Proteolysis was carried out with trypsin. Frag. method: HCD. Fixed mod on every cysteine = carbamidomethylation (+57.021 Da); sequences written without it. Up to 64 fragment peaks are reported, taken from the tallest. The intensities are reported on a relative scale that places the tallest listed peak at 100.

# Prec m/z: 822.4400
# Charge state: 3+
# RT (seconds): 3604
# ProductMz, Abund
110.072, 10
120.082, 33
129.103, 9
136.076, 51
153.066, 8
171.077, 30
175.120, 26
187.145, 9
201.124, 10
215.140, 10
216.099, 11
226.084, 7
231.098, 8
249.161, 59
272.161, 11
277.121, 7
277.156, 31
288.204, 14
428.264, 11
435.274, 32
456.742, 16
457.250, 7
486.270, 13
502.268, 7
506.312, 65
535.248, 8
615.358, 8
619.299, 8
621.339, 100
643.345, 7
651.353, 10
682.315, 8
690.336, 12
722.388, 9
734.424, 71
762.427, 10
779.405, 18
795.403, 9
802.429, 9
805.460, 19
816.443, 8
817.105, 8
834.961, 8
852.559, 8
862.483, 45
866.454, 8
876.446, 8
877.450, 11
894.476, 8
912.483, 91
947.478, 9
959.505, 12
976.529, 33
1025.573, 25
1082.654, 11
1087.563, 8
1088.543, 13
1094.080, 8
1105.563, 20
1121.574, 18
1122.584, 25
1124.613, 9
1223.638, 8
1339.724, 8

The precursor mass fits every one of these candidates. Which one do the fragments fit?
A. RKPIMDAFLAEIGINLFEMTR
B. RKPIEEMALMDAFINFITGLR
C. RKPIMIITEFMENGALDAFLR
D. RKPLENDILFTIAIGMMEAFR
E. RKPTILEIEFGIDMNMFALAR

Option C. Ion matches (b and y): 2 for A, 2 for B, 15 for C, 1 for D and 1 for E.

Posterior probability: 99%
Labelled peaks: imm(F) (120.08); y1 (175.12); int(IT-CO) (187.15); int(IT) (215.14); int(TE) (231.10); int(EF) (277.12); y2 (288.20); y3 (435.27); y4 (506.31); b10²⁺ (615.36); y5 (621.34); y6 (734.42); b13²⁺ (802.43); y7 (805.46); prec-H2O³⁺ (816.44); b7 (852.56); y8 (862.48); b15²⁺ (866.45); y9-NH3 (959.51); y9 (976.53); b9 (1082.65); y10-H2O (1087.56); y10-NH3 (1088.54); y10 (1105.56)